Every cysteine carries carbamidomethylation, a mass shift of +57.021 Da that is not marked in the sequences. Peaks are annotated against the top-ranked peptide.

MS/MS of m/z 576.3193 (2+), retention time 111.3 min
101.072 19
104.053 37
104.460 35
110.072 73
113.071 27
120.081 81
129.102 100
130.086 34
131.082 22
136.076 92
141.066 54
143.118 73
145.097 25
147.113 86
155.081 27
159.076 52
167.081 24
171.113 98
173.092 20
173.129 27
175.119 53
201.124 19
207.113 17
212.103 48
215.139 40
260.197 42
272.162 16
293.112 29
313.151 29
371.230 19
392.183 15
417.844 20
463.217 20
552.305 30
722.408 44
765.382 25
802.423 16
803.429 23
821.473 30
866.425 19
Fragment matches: 147.113 y1, 260.197 y2, 552.305 y4, 722.408 y6, 821.473 y7, 159.076 b2, 129.102 y1-H2O, 130.086 y1-NH3, 371.230 y3-H2O, 141.066 b2-H2O, 212.103 b3-H2O, 313.151 b4-H2O, 131.082 a2, 272.162 internal-ATV, 392.183 internal-VYE, 463.217 internal-AVYE, 136.076 immonium Y
Likeliest peptide: GTATVAVYEIK - 0.99
Mods: none; Molecular formula: C52H86N12O17; Theoretical neutral mass: 1150.6234 Da; Precursor error: +0.6 ppm; Cleavages seen: 6 of 10; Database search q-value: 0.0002; Organism: Bordetella bronchiseptica; Residues the ladder does not order: G1-T2, A3-T4, A6-V7, Y8-E9

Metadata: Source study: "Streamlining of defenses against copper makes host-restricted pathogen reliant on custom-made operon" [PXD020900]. The sample derives from Bordetella bronchiseptica. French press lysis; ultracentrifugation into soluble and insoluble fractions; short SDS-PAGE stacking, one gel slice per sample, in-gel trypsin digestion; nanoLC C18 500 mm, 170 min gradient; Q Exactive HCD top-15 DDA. Sample details: material: cells; medium: Stainer-Scholte medium. Proteins were subjected to digestion with trypsin. Analysis was carried out on Q Exactive.